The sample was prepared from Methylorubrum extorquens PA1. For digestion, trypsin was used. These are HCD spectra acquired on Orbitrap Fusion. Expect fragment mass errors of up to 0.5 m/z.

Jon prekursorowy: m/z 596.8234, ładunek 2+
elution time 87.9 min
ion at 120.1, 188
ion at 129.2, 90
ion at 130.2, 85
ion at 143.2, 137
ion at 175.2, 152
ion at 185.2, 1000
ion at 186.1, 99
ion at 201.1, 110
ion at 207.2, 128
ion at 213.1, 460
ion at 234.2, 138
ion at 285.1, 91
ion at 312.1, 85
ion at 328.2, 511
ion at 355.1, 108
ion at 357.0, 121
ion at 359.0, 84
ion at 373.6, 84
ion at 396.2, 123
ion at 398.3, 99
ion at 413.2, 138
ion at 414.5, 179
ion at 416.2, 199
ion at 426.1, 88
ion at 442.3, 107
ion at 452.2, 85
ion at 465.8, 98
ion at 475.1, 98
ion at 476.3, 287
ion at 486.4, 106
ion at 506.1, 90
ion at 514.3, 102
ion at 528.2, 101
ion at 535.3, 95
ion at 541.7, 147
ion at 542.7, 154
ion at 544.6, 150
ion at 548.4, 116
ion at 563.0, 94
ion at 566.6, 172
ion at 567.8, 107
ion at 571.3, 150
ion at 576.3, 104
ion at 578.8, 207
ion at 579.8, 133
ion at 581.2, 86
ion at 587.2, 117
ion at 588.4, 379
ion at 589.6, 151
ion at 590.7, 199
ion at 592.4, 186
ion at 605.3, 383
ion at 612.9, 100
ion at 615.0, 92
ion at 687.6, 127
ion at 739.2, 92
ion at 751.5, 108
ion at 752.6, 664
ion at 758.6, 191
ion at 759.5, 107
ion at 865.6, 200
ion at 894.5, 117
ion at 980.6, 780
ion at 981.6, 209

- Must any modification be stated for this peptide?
  No, there is none to report.

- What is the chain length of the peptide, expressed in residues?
  Number of residues: 10.

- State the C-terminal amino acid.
  R, that is, arginine.

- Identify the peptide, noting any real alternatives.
  IVDLFEAVMR
Conf.: confident, 99%

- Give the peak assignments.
  immonium F 120.1; y1 175.2; a2 185.2; b2 213.1; b3 328.2; y4 476.3; y5 605.3; y6 752.6; y7 865.6; y8 980.6; y8 iso1 981.6

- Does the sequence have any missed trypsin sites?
  No missed sites.

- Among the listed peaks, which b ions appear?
  b2 and b3.

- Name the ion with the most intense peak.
  Assignment for m/z 185.2: a2, i.e. the first 2 residues (IV), charge 1+, minus CO.